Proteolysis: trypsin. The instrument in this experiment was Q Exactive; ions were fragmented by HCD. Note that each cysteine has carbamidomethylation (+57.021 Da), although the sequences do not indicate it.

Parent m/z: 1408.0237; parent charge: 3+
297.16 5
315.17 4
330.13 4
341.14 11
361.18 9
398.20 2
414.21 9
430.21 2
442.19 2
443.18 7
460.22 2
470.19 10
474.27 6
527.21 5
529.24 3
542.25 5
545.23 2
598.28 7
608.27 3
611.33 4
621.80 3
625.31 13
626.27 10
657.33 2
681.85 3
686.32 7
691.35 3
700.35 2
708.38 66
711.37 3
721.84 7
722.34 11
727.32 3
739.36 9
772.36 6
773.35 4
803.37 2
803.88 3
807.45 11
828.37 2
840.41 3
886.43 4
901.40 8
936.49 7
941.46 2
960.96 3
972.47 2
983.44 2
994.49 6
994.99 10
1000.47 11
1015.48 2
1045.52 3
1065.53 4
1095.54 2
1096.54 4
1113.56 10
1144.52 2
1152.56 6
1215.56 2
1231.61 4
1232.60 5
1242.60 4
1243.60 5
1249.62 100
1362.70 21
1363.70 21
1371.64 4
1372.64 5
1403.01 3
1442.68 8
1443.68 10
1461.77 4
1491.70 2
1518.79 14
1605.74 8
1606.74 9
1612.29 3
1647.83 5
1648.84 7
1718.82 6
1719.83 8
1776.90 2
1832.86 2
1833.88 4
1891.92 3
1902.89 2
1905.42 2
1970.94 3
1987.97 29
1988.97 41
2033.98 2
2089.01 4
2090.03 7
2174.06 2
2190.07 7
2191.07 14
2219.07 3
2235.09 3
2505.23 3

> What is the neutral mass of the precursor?
Multiplying (m/z − 1.00728) by 3 gives a neutral mass of 4221.049 Da.

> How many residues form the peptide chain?
37 residues long.

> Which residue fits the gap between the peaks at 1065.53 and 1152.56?
The separation is 87.03, consistent with serine (S) at residue mass 87.03.

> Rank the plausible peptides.
NLWDKDEVIEEAYINSITTPNEEGVIPSEEVPHLEGR
Assignment confidence: high

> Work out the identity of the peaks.
361.18  y3 +EGR
474.27  y4 +L
611.33  y5 +H
708.38  y6 +P
807.45  y7 +V
936.49  y8 +E
1065.53  y9 +E
1152.56  y10 +S
1249.62  y11 +P
625.31  y11++
1362.70  y12 +I
681.85  y12++
1461.77  y13 +V
1518.79  y14 +G
1647.83  y15 +E
1987.97  y18 +PNE
994.49  y18++
2089.01  y19 +T
2190.07  y20 +T
1095.54  y20++
414.21  b3 +NLW
529.24  b4 +D
657.33  b5 +K
772.36  b6 +D
901.40  b7 +E
1000.47  b8 +V
1113.56  b9 +I
1242.60  b10 +E
621.80  b10++
1371.64  b11 +E
686.32  b11++
1442.68  b12 +A
721.84  b12++
1605.74  b13 +Y
803.37  b13++
1718.82  b14 +I
1832.86  b15 +N
2235.09  b19
691.35  y6-NH3
1231.61  y11-H2O
1232.60  y11-NH3
1970.94  y18-NH3
1243.60  y23-H2O++
1988.97  y35-H2O++
983.44  b8-NH3
1372.64  b24-NH3++
972.47  a8
297.16  int. INS-H2O
315.17  int. INS
330.13  int. EEA
341.14  int. PNE
430.21  int. WDK
442.19  int. TPNE
443.18  int. PSEE
470.19  int. PNEE
527.21  int. PNEEG
542.25  int. PSEEV
545.23  int. WDKD
626.27  int. PNEEGV
722.34  b12++ 13C
803.88  b13++ 13C
994.99  y18++ 13C
1363.70  y12 13C
1443.68  b12 13C
1606.74  b13 13C
1648.84  y15 13C
1719.83  b14 13C
2090.03  y19 13C
2191.07  y20 13C

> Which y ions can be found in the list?
y3, y4, y5, y6, y7, y8, y9, y10, y11, y12, y13, y14, y15, y18, y19 and y20.

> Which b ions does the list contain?
b3, b4, b5, b6, b7, b8, b9, b10, b11, b12, b13, b14, b15 and b19.

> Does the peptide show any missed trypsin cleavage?
missed=1; after K5.

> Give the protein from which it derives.
F420-nonreducing hydrogenase (DNK57_05505, A0A842YL44, Methanothermobacter thermautotrophicus), residues 100 to 136.